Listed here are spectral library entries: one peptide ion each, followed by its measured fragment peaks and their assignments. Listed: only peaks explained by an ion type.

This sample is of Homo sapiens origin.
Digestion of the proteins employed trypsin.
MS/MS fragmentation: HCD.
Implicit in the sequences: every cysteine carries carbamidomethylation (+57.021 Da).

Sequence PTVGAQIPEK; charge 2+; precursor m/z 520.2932
129.102: 4 (y1-H2O),
147.113: 8 (y1),
171.113: 34 (a2),
173.129: 4 (internal-TV-CO),
181.097: 22 (b2-H2O),
199.108: 61 (b2),
201.124: 1 (internal-TV),
227.104: 5 (internal-PE),
258.146: 1 (y2-H2O),
276.156: 1 (y2),
280.166: 24 (b3-H2O),
298.177: 11 (b3),
355.198: 7 (b4),
370.210: 5 (internal-GAQI),
373.208: 62 (y3),
408.225: 2 (b5-H2O),
421.244: 4 (y8²⁺),
426.236: 2 (b5),
486.295: 7 (y4),
511.291: 12 (prec-H2O²⁺),
536.284: 3 (b6-H2O),
554.295: 9 (b6),
614.353: 7 (y5),
639.382: 2 (a7),
649.368: 5 (b7-H2O),
667.379: 17 (b7),
685.391: 14 (y6),
742.410: 82 (y7),
841.479: 100 (y8),
893.474: 5 (b9),
942.527: 47 (y9)
ID confidence: 99%

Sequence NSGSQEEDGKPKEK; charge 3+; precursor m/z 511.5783
101.072: 13 (immonium Q),
102.056: 5 (immonium E),
129.102: 44 (y1-H2O),
130.087: 5 (y1-NH3),
145.061: 4 (internal-SG),
147.113: 15 (y1),
174.087: 68 (a2),
185.055: 3 (b2-NH3),
186.124: 5 (internal-GK),
202.082: 45 (b2),
203.083: 4 (b2 M+1),
216.098: 5 (internal-SQ),
226.155: 5 (internal-KP),
242.077: 5 (b3-NH3),
251.155: 4 (y4²⁺),
258.109: 4 (internal-QE),
258.146: 5 (y2-H2O),
259.104: 3 (b3),
276.157: 11 (y2),
328.126: 3 (b4-H2O),
343.714: 18 (y6²⁺),
425.546: 3 (y11³⁺),
425.880: 3 (y11³⁺ M+1),
456.744: 5 (y8-H2O²⁺),
465.749: 5 (y8²⁺),
473.562: 3 (y13³⁺),
483.294: 12 (y4-H2O),
501.302: 58 (y4),
505.571: 21 (prec-H2O³⁺),
505.908: 33 (prec-H2O³⁺ M+1),
521.265: 23 (y9-H2O²⁺),
530.268: 27 (y9²⁺),
585.293: 16 (y10-H2O²⁺),
585.788: 35 (y10-NH3²⁺),
594.304: 18 (y10²⁺),
628.806: 9 (y11-H2O²⁺),
637.814: 39 (y11²⁺),
657.317: 15 (y12-H2O²⁺),
657.822: 19 (y12-H2O²⁺ M+1),
666.325: 100 (y12²⁺),
686.418: 16 (y6),
700.839: 5 (y13-H2O²⁺),
709.841: 42 (y13²⁺),
801.442: 16 (y7),
912.472: 3 (y8-H2O),
930.483: 11 (y8),
1059.524: 10 (y9)
ID confidence: 99%

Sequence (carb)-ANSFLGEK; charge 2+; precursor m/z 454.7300
84.045: 5 (immonium E-H2O),
84.082: 42 (immonium K-NH3),
86.097: 89 (immonium L/I),
87.056: 100 (a1),
102.055: 11 (immonium E),
115.051: 82 (b1),
120.081: 45 (immonium F),
129.102: 61 (y1-H2O),
130.086: 37 (y1-NH3),
147.113: 64 (y1),
169.060: 18 (internal-GE-H2O),
171.113: 5 (internal-LG),
174.087: 3 (internal-NS-CO),
184.072: 4 (internal-NS-H2O),
187.072: 4 (internal-GE),
202.082: 6 (internal-NS),
207.112: 3 (internal-SF-CO),
212.067: 3 (b2-NH3),
229.093: 15 (b2),
235.107: 5 (internal-SF),
258.145: 15 (y2-H2O),
276.156: 11 (y2),
298.113: 6 (b3-H2O),
300.157: 3 (internal-LGE),
316.125: 2 (b3),
331.141: 3 (internal-NSF-H2O),
333.176: 62 (y3),
349.151: 6 (internal-NSF),
446.260: 53 (y4),
593.329: 13 (y5),
680.359: 27 (y6),
777.383: 5 (y7-NH3),
794.401: 10 (y7)
ID confidence: 90%

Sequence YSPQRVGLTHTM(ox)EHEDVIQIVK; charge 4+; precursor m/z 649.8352
101.071: 10 (immonium Q),
102.056: 6 (immonium E),
110.072: 20 (immonium H),
129.102: 34 (y1-H2O),
130.086: 20 (y1-NH3),
136.076: 100 (immonium Y),
147.113: 39 (y1),
223.108: 72 (a2),
246.182: 17 (y2),
251.103: 27 (b2),
359.268: 5 (y3),
487.326: 5 (y4),
532.270: 5 (y13³⁺),
540.808: 5 (y9²⁺),
587.313: 40 (y20⁴⁺),
587.562: 54 (y20⁴⁺ M+1),
600.409: 6 (y5),
632.313: 4 (b5),
633.292: 6 (b16³⁺),
645.584: 6 (prec-NH3⁴⁺),
666.317: 7 (b17³⁺),
699.483: 4 (y6),
729.368: 11 (y12²⁺),
750.395: 5 (y19³⁺),
782.748: 79 (y20³⁺),
811.757: 21 (y21³⁺),
812.092: 39 (y21³⁺ M+1),
814.509: 6 (y7),
943.557: 6 (y8),
949.434: 5 (b16²⁺),
998.961: 3 (b17²⁺),
1055.499: 5 (b18²⁺)
ID confidence: 99%